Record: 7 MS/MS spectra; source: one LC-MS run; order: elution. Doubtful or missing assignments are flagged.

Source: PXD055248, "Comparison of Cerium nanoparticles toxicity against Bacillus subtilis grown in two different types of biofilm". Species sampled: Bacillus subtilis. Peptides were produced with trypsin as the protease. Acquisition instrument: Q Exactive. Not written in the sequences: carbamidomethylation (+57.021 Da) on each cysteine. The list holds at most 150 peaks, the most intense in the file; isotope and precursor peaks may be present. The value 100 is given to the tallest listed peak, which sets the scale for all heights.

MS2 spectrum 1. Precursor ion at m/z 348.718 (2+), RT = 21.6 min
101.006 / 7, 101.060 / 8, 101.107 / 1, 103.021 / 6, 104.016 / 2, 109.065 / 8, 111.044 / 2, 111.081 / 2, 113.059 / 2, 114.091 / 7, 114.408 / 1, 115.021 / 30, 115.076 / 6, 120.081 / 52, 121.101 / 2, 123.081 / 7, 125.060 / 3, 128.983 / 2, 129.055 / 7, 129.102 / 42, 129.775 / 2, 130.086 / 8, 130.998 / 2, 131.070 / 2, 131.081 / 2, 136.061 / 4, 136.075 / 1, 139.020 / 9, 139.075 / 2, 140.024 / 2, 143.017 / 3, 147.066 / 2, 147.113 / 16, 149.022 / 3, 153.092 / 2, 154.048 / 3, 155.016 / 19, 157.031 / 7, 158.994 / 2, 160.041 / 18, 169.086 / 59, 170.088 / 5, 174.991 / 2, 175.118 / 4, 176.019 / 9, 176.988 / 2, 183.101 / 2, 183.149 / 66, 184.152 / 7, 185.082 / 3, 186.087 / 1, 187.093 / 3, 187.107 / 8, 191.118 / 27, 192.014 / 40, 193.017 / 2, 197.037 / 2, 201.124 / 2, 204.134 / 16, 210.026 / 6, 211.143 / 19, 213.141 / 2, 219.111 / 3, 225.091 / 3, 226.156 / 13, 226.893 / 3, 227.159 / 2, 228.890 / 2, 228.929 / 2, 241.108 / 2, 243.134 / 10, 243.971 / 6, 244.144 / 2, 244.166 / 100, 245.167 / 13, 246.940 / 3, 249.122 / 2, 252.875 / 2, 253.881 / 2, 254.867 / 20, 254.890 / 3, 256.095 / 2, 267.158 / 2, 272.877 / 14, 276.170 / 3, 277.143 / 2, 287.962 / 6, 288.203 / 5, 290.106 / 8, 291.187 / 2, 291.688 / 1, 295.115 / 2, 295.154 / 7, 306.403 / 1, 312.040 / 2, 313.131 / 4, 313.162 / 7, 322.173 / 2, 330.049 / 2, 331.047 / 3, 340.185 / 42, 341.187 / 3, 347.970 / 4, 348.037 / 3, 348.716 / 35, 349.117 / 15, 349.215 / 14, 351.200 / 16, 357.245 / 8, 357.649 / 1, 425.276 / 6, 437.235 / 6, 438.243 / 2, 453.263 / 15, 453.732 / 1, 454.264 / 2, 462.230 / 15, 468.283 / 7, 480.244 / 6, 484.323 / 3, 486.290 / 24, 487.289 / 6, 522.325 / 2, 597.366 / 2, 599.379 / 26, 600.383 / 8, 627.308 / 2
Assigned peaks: no ion series assigned
ID: unknown

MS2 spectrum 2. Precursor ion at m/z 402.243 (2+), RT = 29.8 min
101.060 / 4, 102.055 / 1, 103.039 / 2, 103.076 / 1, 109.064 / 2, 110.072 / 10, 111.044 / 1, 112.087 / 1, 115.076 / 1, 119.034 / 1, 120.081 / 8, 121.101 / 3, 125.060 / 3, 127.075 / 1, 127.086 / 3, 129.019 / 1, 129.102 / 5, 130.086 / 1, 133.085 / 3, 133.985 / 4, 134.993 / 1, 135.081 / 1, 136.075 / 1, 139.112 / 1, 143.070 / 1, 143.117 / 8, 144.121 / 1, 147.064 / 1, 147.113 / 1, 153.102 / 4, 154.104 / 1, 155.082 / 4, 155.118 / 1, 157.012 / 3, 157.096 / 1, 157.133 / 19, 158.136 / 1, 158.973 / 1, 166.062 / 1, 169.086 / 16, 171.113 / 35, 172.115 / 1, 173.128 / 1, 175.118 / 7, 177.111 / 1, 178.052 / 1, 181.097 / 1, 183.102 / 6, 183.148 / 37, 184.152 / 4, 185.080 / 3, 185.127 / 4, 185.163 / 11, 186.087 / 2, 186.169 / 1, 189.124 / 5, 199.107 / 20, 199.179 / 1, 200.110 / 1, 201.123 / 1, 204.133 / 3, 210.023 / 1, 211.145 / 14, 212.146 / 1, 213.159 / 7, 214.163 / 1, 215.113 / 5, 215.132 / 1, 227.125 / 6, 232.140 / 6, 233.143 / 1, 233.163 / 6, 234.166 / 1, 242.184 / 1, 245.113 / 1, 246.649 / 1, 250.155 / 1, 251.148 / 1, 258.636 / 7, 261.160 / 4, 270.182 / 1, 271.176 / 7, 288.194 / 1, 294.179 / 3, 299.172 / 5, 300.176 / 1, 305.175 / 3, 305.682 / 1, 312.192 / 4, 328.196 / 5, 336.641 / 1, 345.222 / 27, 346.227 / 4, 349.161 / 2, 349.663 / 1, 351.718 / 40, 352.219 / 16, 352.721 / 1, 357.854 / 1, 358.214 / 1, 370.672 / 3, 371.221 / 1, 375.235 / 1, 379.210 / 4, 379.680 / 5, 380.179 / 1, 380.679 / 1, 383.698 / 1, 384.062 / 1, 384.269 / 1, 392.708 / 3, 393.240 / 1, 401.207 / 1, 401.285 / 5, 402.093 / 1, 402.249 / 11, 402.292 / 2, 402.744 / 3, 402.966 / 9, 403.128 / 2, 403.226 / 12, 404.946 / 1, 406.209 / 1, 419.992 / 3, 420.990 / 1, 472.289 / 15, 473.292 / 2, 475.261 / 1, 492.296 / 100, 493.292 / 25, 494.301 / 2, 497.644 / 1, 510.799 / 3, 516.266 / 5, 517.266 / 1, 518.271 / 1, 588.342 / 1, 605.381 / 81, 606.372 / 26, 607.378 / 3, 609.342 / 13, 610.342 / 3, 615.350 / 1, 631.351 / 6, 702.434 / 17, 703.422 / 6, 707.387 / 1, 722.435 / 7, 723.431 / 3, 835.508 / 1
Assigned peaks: no ion series assigned
ID: unknown

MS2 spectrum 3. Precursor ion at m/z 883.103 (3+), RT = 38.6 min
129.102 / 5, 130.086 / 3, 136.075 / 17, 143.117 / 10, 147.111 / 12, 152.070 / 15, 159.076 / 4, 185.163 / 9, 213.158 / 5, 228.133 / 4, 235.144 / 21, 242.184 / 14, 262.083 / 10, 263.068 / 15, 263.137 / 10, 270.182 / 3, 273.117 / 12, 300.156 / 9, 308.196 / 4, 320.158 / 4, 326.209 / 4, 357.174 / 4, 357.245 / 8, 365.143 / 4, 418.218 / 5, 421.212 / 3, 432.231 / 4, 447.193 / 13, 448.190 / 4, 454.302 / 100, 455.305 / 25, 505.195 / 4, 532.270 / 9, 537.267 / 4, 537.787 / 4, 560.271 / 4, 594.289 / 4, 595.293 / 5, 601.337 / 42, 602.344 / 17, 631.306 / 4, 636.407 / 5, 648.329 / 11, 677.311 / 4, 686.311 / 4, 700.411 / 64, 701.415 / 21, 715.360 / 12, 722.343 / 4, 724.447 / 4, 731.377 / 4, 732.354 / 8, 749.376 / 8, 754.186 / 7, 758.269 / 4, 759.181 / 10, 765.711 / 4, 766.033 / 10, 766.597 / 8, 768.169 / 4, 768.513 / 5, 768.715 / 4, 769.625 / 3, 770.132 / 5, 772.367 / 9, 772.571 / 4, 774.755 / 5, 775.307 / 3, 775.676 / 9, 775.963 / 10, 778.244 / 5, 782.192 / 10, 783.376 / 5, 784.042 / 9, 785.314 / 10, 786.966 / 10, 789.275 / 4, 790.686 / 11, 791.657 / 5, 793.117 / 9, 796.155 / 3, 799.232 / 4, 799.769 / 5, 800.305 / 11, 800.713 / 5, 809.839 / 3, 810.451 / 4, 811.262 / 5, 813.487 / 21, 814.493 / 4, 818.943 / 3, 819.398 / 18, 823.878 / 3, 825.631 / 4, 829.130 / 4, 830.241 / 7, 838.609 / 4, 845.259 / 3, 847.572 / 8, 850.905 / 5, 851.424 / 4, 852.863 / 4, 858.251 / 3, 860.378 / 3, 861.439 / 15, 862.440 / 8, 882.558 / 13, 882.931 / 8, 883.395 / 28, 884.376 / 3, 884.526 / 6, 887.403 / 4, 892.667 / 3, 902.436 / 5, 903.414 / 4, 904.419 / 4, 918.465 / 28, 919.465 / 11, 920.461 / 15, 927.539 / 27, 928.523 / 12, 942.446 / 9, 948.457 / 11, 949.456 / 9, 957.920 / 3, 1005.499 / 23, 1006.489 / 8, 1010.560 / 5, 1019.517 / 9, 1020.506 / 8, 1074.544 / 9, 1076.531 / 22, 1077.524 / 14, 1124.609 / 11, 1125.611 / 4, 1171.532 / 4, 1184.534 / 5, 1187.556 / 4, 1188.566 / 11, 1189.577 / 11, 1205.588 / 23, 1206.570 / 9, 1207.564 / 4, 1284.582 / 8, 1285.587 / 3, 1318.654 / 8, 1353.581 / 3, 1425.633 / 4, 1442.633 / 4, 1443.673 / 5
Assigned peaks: no ion series assigned
ID: no reliable match

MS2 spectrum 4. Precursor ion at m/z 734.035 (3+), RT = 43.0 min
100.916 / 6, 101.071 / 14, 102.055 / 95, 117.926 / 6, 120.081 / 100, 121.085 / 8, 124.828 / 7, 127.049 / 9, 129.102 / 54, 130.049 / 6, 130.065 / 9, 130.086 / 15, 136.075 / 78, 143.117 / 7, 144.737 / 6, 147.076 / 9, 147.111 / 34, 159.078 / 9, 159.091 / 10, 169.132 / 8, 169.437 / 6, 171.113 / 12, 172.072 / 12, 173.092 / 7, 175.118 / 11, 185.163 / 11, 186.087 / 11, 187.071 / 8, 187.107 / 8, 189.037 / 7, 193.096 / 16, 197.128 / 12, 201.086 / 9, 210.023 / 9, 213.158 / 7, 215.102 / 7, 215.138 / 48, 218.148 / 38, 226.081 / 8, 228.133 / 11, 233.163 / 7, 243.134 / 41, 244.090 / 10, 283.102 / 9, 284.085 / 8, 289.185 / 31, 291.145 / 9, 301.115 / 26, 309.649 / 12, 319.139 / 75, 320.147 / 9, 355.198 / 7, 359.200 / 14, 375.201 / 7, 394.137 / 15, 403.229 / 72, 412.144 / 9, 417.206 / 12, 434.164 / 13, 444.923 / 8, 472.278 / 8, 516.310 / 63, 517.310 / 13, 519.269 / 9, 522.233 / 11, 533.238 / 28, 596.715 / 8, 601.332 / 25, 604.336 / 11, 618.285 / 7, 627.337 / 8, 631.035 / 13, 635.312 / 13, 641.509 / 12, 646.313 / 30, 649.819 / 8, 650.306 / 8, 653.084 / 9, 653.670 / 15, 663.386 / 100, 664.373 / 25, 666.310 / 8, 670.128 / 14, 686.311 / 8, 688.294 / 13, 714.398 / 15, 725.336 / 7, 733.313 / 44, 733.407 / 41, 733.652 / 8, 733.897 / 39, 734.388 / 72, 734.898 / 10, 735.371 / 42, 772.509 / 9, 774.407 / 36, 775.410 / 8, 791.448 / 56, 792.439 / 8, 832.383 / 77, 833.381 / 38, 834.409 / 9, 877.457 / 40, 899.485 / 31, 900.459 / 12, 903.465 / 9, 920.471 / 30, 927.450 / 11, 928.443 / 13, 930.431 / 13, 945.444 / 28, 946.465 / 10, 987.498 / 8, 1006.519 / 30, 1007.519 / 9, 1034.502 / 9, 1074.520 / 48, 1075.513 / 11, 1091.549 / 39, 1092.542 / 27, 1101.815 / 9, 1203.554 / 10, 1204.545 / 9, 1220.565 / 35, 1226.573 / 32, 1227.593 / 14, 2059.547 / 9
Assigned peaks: no ion series assigned
ID: unassigned

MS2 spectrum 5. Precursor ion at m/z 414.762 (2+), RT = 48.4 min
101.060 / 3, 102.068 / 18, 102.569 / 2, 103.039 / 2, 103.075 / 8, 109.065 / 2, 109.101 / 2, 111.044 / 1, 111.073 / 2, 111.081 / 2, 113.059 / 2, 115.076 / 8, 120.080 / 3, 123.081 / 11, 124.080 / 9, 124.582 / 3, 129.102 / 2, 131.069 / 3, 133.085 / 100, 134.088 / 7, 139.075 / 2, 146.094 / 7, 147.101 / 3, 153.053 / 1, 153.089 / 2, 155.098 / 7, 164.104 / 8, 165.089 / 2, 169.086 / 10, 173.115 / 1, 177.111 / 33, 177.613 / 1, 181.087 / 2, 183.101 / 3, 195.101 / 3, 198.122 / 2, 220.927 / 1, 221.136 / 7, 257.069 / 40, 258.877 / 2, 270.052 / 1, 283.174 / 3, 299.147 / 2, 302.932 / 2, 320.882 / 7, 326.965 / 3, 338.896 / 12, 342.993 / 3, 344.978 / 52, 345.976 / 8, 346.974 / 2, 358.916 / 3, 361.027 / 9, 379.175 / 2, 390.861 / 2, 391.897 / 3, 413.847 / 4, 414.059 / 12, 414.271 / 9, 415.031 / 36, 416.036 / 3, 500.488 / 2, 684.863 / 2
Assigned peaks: no ion series assigned
ID: unknown

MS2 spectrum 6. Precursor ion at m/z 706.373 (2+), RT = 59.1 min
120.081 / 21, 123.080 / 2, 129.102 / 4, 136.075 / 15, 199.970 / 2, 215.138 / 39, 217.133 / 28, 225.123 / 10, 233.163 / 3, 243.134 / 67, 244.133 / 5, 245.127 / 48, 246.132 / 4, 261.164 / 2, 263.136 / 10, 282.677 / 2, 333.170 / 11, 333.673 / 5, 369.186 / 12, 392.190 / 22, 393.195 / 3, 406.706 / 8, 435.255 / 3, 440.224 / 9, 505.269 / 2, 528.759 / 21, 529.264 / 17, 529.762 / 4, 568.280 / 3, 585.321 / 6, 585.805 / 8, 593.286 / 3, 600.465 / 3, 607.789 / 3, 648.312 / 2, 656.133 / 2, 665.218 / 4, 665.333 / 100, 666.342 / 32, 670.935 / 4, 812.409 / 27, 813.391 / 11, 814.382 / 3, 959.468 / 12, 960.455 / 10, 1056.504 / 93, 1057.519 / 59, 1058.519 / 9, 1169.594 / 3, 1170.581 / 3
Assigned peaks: no ion series assigned
ID: unassigned

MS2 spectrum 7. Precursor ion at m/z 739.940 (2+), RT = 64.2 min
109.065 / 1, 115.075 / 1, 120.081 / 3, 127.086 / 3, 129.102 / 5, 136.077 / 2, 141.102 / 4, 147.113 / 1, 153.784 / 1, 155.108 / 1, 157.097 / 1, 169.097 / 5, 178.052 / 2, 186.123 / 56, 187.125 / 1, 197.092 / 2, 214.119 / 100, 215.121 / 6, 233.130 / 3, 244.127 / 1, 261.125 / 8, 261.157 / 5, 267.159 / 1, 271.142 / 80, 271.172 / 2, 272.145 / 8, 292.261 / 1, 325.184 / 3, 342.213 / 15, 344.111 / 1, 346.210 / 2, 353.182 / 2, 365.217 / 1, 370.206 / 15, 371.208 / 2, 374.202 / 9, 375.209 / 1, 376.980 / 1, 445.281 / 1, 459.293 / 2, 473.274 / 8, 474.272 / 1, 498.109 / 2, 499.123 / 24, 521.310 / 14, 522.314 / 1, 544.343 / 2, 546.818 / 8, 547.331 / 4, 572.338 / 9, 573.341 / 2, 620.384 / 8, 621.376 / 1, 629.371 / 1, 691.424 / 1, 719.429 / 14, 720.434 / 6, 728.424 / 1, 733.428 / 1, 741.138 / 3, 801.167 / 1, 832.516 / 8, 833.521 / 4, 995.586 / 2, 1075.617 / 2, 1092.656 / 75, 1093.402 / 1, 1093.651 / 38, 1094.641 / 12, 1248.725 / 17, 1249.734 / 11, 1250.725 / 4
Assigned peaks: no ion series assigned
ID: unassigned